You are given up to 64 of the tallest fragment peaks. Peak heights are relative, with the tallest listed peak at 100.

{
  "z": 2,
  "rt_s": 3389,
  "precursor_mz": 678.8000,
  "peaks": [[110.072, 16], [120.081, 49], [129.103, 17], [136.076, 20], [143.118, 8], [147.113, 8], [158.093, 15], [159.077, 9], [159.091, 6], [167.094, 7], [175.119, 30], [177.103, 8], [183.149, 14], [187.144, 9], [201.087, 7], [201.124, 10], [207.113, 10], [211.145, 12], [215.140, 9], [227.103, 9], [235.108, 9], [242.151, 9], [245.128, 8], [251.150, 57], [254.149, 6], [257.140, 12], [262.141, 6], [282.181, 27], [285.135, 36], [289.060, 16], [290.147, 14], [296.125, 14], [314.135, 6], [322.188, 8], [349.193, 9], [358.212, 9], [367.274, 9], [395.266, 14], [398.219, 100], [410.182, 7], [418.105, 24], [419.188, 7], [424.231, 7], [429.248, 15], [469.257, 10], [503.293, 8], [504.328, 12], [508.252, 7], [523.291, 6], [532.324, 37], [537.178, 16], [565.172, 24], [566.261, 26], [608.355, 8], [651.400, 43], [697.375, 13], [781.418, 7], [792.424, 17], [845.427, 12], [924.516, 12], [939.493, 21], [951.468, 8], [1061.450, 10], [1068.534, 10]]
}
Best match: C[Trioxidation]HEFLIFEDR
Confidence: fairly confident, 85%
Elemental formula: C59H85N15O20S; Monoisotopic mass: 1355.5816 Da; Error: +2.8 ppm; Protein match: Uridine 5'-monophosphate synthase (UMPS, P11172); Location: 304-313; Protein's organism: Homo sapiens; Neutral mass: 1355.585 Da; Order not shown by the fragments: C1-H2
Peak annotations:
175.119: y1
290.147: y2
419.188: y3
566.261: y4
792.424: y6
939.493: y7
1068.534: y8
289.060: b2
418.105: b3
565.172: b4
158.093: y1-NH3
537.178: a4
110.072: H immonium
120.081: F immonium

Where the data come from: Derived from Homo sapiens. Digestion enzyme: trypsin. Fragment spectra were generated by HCD and measured on Q Exactive.